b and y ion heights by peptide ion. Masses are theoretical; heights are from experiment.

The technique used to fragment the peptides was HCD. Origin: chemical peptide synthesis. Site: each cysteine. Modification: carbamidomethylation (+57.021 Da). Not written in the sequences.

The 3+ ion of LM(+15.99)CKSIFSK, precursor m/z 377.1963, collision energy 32
147.113 59 y1
191.110 2 y3++
234.145 100 y2
261.127 12 b2
275.130 2 b4++
355.216 2 y6++
381.213 79 y3
421.157 5 b3
435.231 17 y7++
494.297 15 y4
508.749 17 y8++
549.252 6 b4
581.329 48 y5
636.284 12 b5
709.424 20 y6
869.455 6 y7

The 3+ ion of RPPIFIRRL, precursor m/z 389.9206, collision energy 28
132.102 8 y1
176.111 3 b3++
254.161 29 b2
279.198 3 y4++
288.203 3 y2
351.214 4 b3
352.732 2 y5++
440.779 8 b7++
457.800 30 y7++
464.298 27 b4
506.327 100 y8++
611.366 10 b5
704.457 1 y5
914.593 4 y7
1011.646 2 y8

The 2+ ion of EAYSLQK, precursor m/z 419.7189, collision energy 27
147.113 21 y1
201.087 7 b2
275.171 20 y2
319.679 25 y5++
355.198 1 y6++
388.255 29 y3
475.287 100 y4
638.351 41 y5
709.388 5 y6

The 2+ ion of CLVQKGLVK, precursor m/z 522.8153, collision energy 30
147.113 50 y1
246.181 19 y2
274.122 71 b2
359.265 1 y3
373.190 26 b3
386.258 5 y7++
400.228 1 b7++
416.287 24 y4
442.800 13 y8++
501.249 9 b4
544.382 22 y5
629.344 5 b5
672.440 44 y6
686.365 8 b6
771.509 100 y7
799.449 24 b7
884.593 8 y8
898.518 15 b8

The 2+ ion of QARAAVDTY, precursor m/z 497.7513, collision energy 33
182.081 58 y1
283.129 23 y2
356.204 3 b3
356.690 3 b7++
398.203 7 y7++
407.214 3 b8++
427.241 2 b4
498.278 19 b5
597.347 28 b6
712.374 100 b7
795.400 11 y7
813.421 23 b8
866.437 1 y8

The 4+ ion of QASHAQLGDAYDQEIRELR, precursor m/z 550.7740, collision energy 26
175.119 2 y1
200.103 3 b2
288.203 12 y2
312.148 7 b6++
343.719 5 y5++
368.690 2 b7++
407.879 7 y9+++
424.194 2 b4
431.558 3 y10+++
454.715 3 b9++
472.270 22 y7++
495.231 13 b5
526.602 5 y13+++
529.783 47 y8++
611.315 65 y9++
623.290 8 b6
638.654 2 y16+++
646.833 47 y10++
667.664 13 y17+++
691.343 15 y18+++
704.347 53 y11++
732.857 100 y12++
789.400 32 y13++
853.429 5 y14++
888.947 3 y15++

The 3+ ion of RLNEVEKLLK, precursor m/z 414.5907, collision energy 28
147.113 25 y1
251.192 3 y4++
257.143 6 b4++
260.197 12 y2
270.192 9 b2
315.713 2 y5++
365.247 8 y6++
373.281 16 y3
384.235 38 b3
435.246 2 b7++
491.788 27 b8++
501.376 17 y4
513.278 100 b4
548.330 11 b9++
612.346 13 b5
630.419 38 y5
729.487 5 y6
741.389 17 b6
869.484 6 b7
982.568 1 b8

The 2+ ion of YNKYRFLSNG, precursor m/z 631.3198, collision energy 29
190.082 24 y2
277.114 20 y3
278.114 40 b2
492.767 52 y8++
493.266 32 b7++
536.782 20 b8++
549.788 60 y9++
593.804 32 b9++
693.368 28 y6
725.373 12 b5
856.431 100 y7
984.526 60 y8
985.525 60 b7
1072.557 12 b8

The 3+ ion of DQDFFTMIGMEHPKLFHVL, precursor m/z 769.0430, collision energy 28
132.102 2 y1
231.170 6 y2
244.093 76 b2
359.120 100 b3
368.229 12 y3
427.268 2 y7++
495.798 3 y8++
506.188 20 b4
515.298 5 y4
625.839 5 y10++
628.382 3 y5
653.257 6 b5
654.350 43 y11++
710.892 37 y12++
754.304 4 b6
756.477 2 y6
776.412 34 y13++
826.936 81 y14++
853.529 25 y7
885.345 2 b7
900.470 97 y15++
974.005 38 y16++
990.588 10 y8
1031.518 68 y17++
1119.631 5 y9
1307.693 9 y11

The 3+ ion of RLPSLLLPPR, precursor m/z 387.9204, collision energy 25
175.119 14 y1
185.116 13 y3++
241.658 5 y4++
270.192 2 b2
272.172 7 y2
340.726 3 b6++
369.224 100 y3
454.277 16 b4
482.309 40 y4
567.361 70 b5
595.393 15 y5
680.445 74 b6
793.529 5 b7

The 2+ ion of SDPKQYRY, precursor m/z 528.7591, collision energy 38
182.081 11 y1
203.066 8 b2
338.182 8 y2
379.203 21 y5++
427.730 73 y6++
501.246 22 y3
629.304 100 y4
757.399 59 y5
854.452 34 y6

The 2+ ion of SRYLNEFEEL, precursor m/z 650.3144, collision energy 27
132.102 24 y1
244.140 8 b2
261.145 12 y2
382.190 6 b6++
390.187 3 y3
407.204 3 b3
455.725 6 b7++
520.288 10 b4
537.255 3 y4
584.767 3 b9++
634.331 16 b5
763.373 67 b6
893.425 5 y7
910.442 53 b7
1039.484 100 b8
1168.527 43 b9

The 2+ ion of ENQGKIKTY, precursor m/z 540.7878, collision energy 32
182.081 84 y1
244.093 22 b2
283.129 100 y2
372.151 12 b3
411.224 66 y3
419.245 17 y7++
450.251 23 b8++
476.267 20 y8++
524.308 33 y4
557.268 7 b5
670.352 33 b6
709.424 63 y6
798.447 20 b7
837.483 16 y7
899.495 10 b8

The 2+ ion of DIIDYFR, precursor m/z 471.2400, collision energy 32
175.119 16 y1
229.118 26 b2
322.187 5 y2
485.251 63 y3
600.278 65 y4
713.362 100 y5